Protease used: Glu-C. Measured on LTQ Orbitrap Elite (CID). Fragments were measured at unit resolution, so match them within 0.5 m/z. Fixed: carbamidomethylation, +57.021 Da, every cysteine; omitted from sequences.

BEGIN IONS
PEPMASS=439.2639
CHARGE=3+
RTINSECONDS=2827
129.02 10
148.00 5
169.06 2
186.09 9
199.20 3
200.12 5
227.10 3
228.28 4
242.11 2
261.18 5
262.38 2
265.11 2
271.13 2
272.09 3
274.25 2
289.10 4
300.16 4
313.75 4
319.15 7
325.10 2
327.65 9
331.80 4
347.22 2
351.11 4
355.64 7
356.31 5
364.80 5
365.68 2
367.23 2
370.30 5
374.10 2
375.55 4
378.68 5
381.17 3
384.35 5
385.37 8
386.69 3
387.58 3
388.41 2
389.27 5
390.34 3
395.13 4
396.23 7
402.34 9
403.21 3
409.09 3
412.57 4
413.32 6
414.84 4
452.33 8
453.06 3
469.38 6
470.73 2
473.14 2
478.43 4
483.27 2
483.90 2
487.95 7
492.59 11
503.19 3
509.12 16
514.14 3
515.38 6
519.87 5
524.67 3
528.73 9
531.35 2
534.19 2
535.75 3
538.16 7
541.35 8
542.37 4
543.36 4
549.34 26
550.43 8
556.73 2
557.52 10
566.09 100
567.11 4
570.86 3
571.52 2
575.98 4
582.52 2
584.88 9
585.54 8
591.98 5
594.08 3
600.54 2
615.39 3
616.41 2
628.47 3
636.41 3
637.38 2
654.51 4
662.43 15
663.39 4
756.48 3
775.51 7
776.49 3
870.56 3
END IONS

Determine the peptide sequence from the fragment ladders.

Neutral mass 1314.770 Da (precursor m/z 439.2639, 3+).

From the C-terminus, the y series, with water plus one proton (19.018) as its origin:
y2 261.18: +242.16 = possibly E + L/I, or K/Q + N (order not shown)
y3 389.27: +128.09 = K/Q
y4 549.34: +160.07 = C(+57.02)
y5 662.43: +113.09 = L/I
y6 775.51: +113.08 = L/I
From the last y ion up to MH+: 540.27 = an unread stretch

In the b series, reading runs from the N-terminus and begins at a proton (1.007):
b2 186.09: +185.08 = possibly A + N, or G + K/Q (order not shown)
b3 300.16: +114.07 = N
b4 413.32: +113.16 = L/I
b5 541.35: +128.03 = K/Q
b6 654.51: +113.16 = L/I

From these steps alone: [185.08]NL(K/Q)LLC(K/Q)[242.16]. L = Leu or Ile.

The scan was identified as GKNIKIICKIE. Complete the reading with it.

The gap of 185.08 is GK, calculated 185.116.
The gap of 242.16 is IE, calculated 242.127.
Peptide mass: 1314.769 Da (calculated).

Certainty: 99%
Assignments: b(2) (186.09), y(2) (261.18), b(3) (300.16), b(6)^2 (327.65), y(3) (389.27), b(4) (413.32), y(7)^2 (452.33), y(8)^2 (509.12), b(9)^2 (528.73), b(5) (541.35), b(5) isotope (542.37), y(4) (549.34), y(4) isotope (550.43), y(9)^2 (566.09), b(10)^2 (584.88), b(6) (654.51), y(5) (662.43), y(5) isotope (663.39), y(6) (775.51), y(6) isotope (776.49)